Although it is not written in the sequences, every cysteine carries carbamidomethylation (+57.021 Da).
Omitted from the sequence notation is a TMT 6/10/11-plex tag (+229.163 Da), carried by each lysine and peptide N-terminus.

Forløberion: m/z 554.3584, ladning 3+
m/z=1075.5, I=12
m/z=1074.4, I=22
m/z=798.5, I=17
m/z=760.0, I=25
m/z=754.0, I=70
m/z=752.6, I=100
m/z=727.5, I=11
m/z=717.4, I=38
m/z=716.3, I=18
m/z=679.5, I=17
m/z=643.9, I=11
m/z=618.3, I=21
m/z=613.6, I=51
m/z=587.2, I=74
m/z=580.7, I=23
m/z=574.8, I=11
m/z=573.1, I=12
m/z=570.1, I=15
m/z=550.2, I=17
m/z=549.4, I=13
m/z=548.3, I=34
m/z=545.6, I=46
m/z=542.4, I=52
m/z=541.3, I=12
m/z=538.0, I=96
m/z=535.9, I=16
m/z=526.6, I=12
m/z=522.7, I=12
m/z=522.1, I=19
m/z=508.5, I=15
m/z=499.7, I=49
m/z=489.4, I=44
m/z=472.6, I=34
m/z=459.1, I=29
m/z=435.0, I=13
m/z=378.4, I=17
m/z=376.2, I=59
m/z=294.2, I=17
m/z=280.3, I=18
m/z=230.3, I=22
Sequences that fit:
#1 KPPYVELK [98%]
Formula: C71[13C]12H136N13[15N]3O18 | Precursor error: +0.1 ppm | Backbone bonds with an ion: 4 of 7 | Protein match: Testis-expressed protein 2 (Tex2, Q6ZPJ0) | Protein positions: 1053-1060 | Neutral mass: 1660.053 Da
Assignments:
294.2 b1++
376.2 y1
472.6 b4++
489.4 y2 or y6++
522.1 b5++
538.0 y7++
548.3 precursor-H2O+++
587.2 b6++ or b1
618.3 y3
643.9 b7++
717.4 y4
1074.4 y7
1075.5 y7 isotope

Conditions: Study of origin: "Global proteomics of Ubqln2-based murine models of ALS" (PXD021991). Species in the dataset: Homo sapiens and Mus musculus. Urea lysis, reduction/alkylation, methanol-chloroform precipitation, LysC/trypsin digestion, TMT10-plex labelling, basic-pH reversed-phase fractionation (12 fractions), nanoLC C18 with SPS-MS3 on an Orbitrap Fusion. The sample: material: hippocampus; tmt channels: Ubqln2 knockout and wild type littermates mixed; method: TMT10-plex SPS-MS3, Orbitrap Fusion; fraction: 6. The proteins were cleaved with trypsin. Frag. method: CID. Low-resolution MS/MS; allow 0.5 m/z on fragment masses.